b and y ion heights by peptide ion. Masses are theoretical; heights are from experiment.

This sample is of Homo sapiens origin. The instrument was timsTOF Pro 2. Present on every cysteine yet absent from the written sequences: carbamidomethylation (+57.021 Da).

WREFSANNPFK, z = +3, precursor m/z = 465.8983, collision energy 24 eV
389.188 77 b6++
391.234 50 y3+
472.230 49 b3+
503.230 96 b8++
505.277 62 y4+
605.304 87 y10++
619.299 69 b4+
619.320 82 y5+
690.357 19 y6+
706.331 76 b5+
777.368 100 b6+
777.389 51 y7+
1005.454 52 b8+

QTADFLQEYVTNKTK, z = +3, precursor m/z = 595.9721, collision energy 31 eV
416.178 58 b4+
427.243 60 y7++
490.298 12 y4+
555.793 88 y9++
563.246 50 b5+
591.346 43 y5+
612.335 61 y10++
685.869 52 y11++
690.414 53 y6+
743.383 67 y12++
778.901 100 y13++
804.389 57 b7+
829.425 71 y14++
853.478 64 y7+
982.520 38 y8+
1096.495 33 b9+
1223.663 47 y10+

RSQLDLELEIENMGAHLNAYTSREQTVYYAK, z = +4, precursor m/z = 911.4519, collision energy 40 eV
599.327 71 b10++
663.849 84 b11++
713.394 100 b6+
720.870 59 b12++
786.390 34 b13++
790.391 43 y13++
842.437 31 b7+
903.955 49 y15++
955.521 43 b8+
972.484 35 y16++
975.491 36 b17++
1008.003 70 y17++
1036.513 36 y18++
1084.563 49 b9+
1102.034 47 y19++
1159.055 74 y20++
1197.647 36 b10+
1200.087 49 b21++
1223.576 71 y21++
1280.118 68 y22++
1326.690 29 b11+
1345.675 28 y11+
1571.773 20 b13+
1628.795 41 b14+
1699.832 61 b15+

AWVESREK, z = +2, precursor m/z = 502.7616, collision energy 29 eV
258.124 20 b2+
357.192 14 b3+
519.289 17 y4+
648.331 55 y5+
729.368 15 b6+
747.400 100 y6+
933.479 13 y7+

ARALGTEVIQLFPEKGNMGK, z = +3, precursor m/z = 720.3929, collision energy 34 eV
335.175 69 y3+
399.727 59 b8++
430.718 59 y8++
456.269 72 b9++
504.253 74 y9++
506.239 51 y5+
520.298 57 b10++
560.795 53 y10++
570.336 38 b6+
576.840 49 b11++
634.334 28 y6+
650.375 100 b12++
681.366 44 y12++
699.378 46 b7+
730.900 46 y13++
795.421 21 y14++
798.447 79 b8+
845.945 27 y15++
860.429 27 y8+
874.456 60 y16++
911.531 17 b9+
913.002 58 b17++
1007.498 33 y9+
1039.589 49 b10+
1120.582 50 y10+
1152.674 37 b11+
1248.641 34 y11+
1299.742 25 b12+
1361.725 30 y12+

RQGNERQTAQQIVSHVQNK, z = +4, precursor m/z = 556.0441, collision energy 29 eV
371.191 48 b6++
389.214 50 y3+
406.225 47 y7++
485.744 69 b8++
488.283 64 y4+
521.263 84 b9++
585.292 68 b10++
625.342 38 y5+
626.344 41 y11++
649.321 78 b11++
705.863 100 b12++
712.374 60 y6+
798.914 66 b14++
811.442 54 y7+
867.443 69 b15++
924.526 28 y8+

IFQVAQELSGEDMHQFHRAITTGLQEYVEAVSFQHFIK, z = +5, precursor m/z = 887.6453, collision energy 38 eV
261.160 34 b2+
389.218 100 b3+
407.265 19 y3+
453.745 43 y7++
488.287 24 b4+
544.324 22 y4+
559.324 32 b5+
672.383 15 y5+
687.382 6 b6+
819.451 37 y6+
906.483 26 y7+
998.512 26 y17++
1005.552 20 y8+
1049.036 30 y18++
1076.589 20 y9+
1169.573 26 b20++
1205.631 6 y10+
1304.700 13 y11+